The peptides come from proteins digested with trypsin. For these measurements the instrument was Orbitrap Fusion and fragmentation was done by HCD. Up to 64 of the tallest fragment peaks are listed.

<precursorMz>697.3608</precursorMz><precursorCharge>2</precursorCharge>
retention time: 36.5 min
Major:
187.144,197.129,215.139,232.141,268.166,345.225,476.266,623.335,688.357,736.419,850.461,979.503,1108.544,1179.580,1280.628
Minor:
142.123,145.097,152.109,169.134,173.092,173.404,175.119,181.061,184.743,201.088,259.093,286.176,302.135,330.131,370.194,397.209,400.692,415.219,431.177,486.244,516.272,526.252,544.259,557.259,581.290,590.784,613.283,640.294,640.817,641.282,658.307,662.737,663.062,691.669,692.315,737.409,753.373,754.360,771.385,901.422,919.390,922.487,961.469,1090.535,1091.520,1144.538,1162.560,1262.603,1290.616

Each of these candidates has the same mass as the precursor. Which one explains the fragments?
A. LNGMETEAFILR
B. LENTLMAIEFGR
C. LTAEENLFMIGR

The answer is C. The counts of b and y ions that match are 3 for A, 5 for B and 18 for C.

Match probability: 99%
Ions assigned:
  145.097 int TA-CO
  173.092 int TA
  175.119 y1
  187.144 a2
  197.129 b2-H2O
  201.088 int AE
  215.139 b2
  232.141 y2
  259.093 int EE
  268.166 b3-H2O
  286.176 b3
  302.135 int TAE
  330.131 int AEE
  345.225 y3
  397.209 b4-H2O
  415.219 b4
  431.177 int TAEE
  476.266 y4
  526.252 b5-H2O
  544.259 b5
  581.290 y10-H2O++
  623.335 y5
  640.294 b6-H2O
  640.817 y11++
  641.282 b6-NH3
  658.307 b6
  688.357 prec-H2O++
  736.419 y6
  753.373 b7-H2O
  754.360 b7-NH3
  771.385 b7
  850.461 y7
  901.422 b8-NH3
  979.503 y8
  1090.535 y9-H2O
  1091.520 y9-NH3
  1108.544 y9
  1179.580 y10
  1262.603 y11-H2O
  1280.628 y11